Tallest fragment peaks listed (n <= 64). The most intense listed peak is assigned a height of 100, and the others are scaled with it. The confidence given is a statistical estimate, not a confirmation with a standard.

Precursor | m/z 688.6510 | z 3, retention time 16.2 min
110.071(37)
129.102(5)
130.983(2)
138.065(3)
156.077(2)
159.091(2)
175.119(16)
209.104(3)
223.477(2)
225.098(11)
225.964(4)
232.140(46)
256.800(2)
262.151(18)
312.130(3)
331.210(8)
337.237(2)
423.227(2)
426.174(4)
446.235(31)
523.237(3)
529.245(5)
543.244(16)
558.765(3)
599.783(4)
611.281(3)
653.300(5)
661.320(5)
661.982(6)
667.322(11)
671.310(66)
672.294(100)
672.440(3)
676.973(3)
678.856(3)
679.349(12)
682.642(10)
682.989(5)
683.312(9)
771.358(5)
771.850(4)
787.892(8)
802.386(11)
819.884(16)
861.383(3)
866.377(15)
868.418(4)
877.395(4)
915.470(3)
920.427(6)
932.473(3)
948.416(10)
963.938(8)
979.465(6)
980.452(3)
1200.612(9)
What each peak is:
110.071	immonium H
159.091	immonium W
175.119	y1
225.098	b2
262.151	y2
312.130	b3
426.174	b4
543.244	b10 2+
558.765	y9 2+
599.783	b11 2+
682.642	p-H2O 3+
771.358	y13 2+
787.892	y14-CH4SO 2+
802.386	y7-CH4SO
819.884	y14 2+
866.377	y7
915.470	y8-CH4SO
920.427	y16 2+
948.416	b9
963.938	y17 2+
979.465	y8
Sequence: HSSNPPQEAHIGWVM[+15.9949]DSR
Confidence: high
Also possible: none close
PTMs: oxidation on M15 | Chemical formula: C87H130N28O29S | Mass error: +1.6 ppm | Explained intensity: 36% | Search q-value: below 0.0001 | Observed mass: 2062.931 Da

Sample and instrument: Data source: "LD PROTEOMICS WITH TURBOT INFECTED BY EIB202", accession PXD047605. Taxon: Scophthalmus maximus. Sample details: material: liver lipid droplets; time: 48 hours post-injection; treatment: PBS injection (control). Protease: trypsin. Run on Q Exactive HF, fragmented with HCD.